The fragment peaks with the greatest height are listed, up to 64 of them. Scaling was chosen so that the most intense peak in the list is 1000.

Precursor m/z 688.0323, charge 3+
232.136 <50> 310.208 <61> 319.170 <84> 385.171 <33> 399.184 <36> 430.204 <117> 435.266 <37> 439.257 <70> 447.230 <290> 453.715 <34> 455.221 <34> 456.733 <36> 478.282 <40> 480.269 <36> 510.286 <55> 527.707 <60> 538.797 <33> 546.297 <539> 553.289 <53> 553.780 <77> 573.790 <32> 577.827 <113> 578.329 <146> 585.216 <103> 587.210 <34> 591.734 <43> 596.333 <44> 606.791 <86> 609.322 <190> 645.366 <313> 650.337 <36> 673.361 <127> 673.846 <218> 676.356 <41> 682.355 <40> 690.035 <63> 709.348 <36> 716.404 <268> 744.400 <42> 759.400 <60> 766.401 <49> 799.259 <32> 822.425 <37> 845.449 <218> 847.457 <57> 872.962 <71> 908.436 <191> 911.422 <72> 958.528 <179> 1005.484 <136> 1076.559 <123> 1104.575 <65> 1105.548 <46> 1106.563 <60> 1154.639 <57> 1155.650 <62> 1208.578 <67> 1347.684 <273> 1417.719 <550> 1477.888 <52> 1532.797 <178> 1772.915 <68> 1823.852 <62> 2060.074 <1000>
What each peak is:
* 716.40 = y7
* 845.45 = y8 +E
* 958.53 = y9 +L
* 744.40 = y15²⁺
* 650.34 = y19³⁺
* 1104.58 = b11
* 609.32 = b12²⁺ +L
* 673.85 = b13²⁺ +E
* 682.36 = precursor-NH3³⁺
Proposed peptides:
1. LFKDAGVSAQSLETAANAIR: 0.55
2. another sequence or form: 0.45

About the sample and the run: Origin (species): Caulobacter vibrioides NA1000. Recorded for this sample: strain: NA1000; material: whole cells. The digestion used trypsin. Instrument | timsTOF Pro.